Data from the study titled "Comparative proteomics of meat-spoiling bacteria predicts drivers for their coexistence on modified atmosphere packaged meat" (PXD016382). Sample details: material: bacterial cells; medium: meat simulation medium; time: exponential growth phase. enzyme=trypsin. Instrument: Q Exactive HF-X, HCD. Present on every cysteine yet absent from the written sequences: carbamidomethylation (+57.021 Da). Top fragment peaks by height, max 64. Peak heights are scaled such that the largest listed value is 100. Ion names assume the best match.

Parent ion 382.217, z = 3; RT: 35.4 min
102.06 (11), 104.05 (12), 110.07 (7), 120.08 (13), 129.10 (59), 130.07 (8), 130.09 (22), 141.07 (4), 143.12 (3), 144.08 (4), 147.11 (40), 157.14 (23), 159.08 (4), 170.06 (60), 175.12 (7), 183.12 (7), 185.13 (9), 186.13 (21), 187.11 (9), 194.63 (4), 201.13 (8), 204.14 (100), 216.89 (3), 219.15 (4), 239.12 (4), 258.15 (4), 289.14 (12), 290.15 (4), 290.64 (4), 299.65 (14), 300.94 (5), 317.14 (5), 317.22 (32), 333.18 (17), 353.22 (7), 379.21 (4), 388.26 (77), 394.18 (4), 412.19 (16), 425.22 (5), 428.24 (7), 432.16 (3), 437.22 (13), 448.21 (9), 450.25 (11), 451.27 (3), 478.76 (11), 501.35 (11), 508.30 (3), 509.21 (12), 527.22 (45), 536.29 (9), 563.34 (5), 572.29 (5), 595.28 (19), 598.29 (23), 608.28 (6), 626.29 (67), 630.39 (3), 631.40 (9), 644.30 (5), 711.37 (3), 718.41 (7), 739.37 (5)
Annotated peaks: 147.11 = y1, 204.14 = y2, 317.22 = y3, 388.26 = y4, 194.63 = y4++, 501.35 = y5, 508.30 = y10++, 644.30 = b6, 129.10 = y1-H2O, 130.09 = y1-NH3, 186.13 = y2-H2O, 187.11 = y2-NH3, 412.19 = b4-H2O, 527.22 = b5-H2O, 626.29 = b6-H2O, 739.37 = b7-H2O, 102.06 = a1, 157.14 = internal IA-CO, 185.13 = internal IA
Candidates, best first:
* EN(deam)GKDVIAIGK (confidence 95%)
Chemical formula: C49H85N13O18
Explained intensity: 59%
Protein match: Phosphopentomutase (deoB, A0AAW9JTJ2)
Residues: 226-236
Taxon: Carnobacterium maltaromaticum
Stretches of unproven order: N2-V6